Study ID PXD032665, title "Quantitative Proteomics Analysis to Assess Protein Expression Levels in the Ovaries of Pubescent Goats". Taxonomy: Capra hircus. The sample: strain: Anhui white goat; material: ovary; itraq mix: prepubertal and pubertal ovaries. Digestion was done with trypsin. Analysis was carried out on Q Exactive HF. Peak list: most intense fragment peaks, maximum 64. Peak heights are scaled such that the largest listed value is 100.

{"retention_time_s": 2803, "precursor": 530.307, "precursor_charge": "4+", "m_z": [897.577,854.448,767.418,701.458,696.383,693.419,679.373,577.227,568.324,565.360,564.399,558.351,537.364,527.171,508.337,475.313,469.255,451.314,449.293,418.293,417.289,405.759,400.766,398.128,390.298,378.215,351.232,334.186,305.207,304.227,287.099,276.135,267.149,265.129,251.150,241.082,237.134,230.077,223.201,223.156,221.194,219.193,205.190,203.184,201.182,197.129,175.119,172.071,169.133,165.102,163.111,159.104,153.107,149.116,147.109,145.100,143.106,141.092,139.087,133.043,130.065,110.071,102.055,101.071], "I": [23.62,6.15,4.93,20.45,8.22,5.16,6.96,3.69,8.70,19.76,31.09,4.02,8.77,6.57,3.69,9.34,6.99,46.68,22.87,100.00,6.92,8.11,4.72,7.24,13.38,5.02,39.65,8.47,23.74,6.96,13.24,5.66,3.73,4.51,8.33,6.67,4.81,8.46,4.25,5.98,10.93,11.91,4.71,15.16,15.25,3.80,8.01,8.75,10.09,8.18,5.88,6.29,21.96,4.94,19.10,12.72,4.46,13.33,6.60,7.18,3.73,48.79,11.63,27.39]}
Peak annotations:
451.314: y1 +K(itraq8)
564.399: y2 +L
701.458: y3 +H
351.232: y3^2
400.766: y4^2 +V
897.577: y5 +P
449.293: y5^2
418.293: b1 +(itraq8)-L
565.360: b2 +F
693.419: b3 +Q
390.298: a1
537.364: a2
169.133: int(PV-28)
172.071: int(NG)
197.129: int(PV)
223.156: int(HL-28)
230.077: int(DN)
237.134: int(VH)
251.150: int(HL)
276.135: int(FQ)
287.099: int(DNG)
334.186: int(PVH)
101.071: Imm-Q
102.055: Imm-E
110.071: Imm-H
Putative peptide: (itraq8)-LFQEDNGIPVHLK(itraq8)
Confidence in the match: tentative, 50%
Close rivals: (itraq8)-LFQEDNGLPVHLK(itraq8) (tentative, 50%)
Observed mass: 2117.199 Da
Apparently also in the isolation window: (itraq8)-LGTC(cam)SAQVFFR (3+, m/z 530.61): y1 175.119, y3 469.255, b2 475.313, y4 568.324, y5 696.383, y6 767.418, y7 854.448